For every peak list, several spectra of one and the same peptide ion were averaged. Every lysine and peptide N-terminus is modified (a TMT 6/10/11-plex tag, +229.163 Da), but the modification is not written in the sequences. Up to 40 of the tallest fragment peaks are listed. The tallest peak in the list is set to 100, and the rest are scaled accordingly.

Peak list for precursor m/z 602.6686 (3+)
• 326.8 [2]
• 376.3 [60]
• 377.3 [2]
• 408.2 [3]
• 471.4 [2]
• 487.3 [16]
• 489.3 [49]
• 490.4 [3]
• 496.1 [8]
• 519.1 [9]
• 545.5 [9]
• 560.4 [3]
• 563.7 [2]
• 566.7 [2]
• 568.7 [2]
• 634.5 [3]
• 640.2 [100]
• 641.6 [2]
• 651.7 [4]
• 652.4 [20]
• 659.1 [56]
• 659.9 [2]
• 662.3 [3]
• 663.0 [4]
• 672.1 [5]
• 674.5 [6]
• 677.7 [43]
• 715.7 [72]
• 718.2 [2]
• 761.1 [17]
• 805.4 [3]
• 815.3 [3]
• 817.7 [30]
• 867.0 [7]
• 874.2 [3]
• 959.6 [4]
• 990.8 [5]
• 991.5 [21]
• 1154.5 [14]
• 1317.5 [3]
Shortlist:
1. VLM[+15.9949]ESWYYLK (confidence 99%)
Modified residues: oxidation on M3; Matched intensity: 54%; Source protein: Caffeic acid 3-O-methyltransferase (COMT, Q06509); Position in protein: 136-145; Taxon: Zea mays
Peak identities: y1 = 376.3 | y2 = 489.3 | y3 = 652.4 | y3^2+ = 326.8 | y4^2+ = 408.2 | b4 = 718.2 | b5 = 805.4 | b6 = 991.5 | b7 = 1154.5 | b8 = 1317.5 | b8^2+ = 659.1 | b9^2+ = 715.7 | b6-H2O^2+ = 487.3 | b7-H2O^2+ = 568.7 | y1 isotope = 377.3 | y2 isotope = 490.4

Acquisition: The sample was taken from Zea mays. The peptide ions were fragmented by CID. Fragment tolerance: 0.5 m/z.